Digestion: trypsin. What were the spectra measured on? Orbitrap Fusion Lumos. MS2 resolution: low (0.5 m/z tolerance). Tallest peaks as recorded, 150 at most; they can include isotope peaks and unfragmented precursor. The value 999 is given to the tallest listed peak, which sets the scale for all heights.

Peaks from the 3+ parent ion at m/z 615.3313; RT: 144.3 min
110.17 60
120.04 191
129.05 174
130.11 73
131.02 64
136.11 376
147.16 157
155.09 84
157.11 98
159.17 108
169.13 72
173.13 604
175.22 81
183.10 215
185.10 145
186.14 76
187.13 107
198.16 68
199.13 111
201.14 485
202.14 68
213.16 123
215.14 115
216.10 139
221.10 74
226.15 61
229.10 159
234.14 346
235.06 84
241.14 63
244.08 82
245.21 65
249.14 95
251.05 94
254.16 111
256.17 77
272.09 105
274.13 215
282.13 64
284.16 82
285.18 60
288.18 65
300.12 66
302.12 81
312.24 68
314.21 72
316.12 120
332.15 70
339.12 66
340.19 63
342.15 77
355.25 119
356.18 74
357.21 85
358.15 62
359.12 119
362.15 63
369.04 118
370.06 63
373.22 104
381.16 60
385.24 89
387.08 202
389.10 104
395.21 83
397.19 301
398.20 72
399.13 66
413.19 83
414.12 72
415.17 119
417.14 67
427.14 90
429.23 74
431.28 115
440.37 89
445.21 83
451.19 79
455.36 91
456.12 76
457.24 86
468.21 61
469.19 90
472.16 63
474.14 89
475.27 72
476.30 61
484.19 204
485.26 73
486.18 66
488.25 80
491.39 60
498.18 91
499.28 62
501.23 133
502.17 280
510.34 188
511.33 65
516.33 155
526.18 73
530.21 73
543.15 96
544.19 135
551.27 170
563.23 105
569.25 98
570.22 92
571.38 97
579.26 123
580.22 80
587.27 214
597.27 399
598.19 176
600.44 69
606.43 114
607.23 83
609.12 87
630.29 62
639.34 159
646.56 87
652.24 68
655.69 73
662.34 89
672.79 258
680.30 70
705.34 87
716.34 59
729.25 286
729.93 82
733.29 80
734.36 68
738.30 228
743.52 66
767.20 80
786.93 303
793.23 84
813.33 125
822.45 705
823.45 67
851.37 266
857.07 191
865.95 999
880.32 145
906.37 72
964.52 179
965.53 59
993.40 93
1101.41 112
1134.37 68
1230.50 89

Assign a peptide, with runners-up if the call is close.
LSADINEHLIVELYSK
Assignment confidence: secure

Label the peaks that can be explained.
H immonium 110.17, y1-H2O 129.05, Y immonium 136.11, y1 147.16, a2 173.13, b2-H2O 183.10, b2 201.14, y2-H2O 216.10, y2 234.14, a3 244.08, b3-H2O 254.16, b3 272.09, b4 387.08, y3 397.19, y3 13C 398.20, y4 510.34, y4 13C 511.33, y9++ 551.27, b6-NH3 597.27, b6-NH3 13C 598.19, y5 639.34, y11++ 672.79, y6 738.30, b7 743.52, y13++ 786.93, y14++ 822.45, y7 851.37, y15++ 865.95, b8 880.32, y8 964.52, y8 13C 965.53, b9 993.40, y10 1230.50

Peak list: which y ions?
y1, y2, y3, y4, y5, y6, y7, y8, y9, y10, y11, y13, y14 and y15.

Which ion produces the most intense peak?
The ion observed at m/z 865.95 is y15++. It represents the last 15 residues (SADINEHLIVELYSK), charge 2+.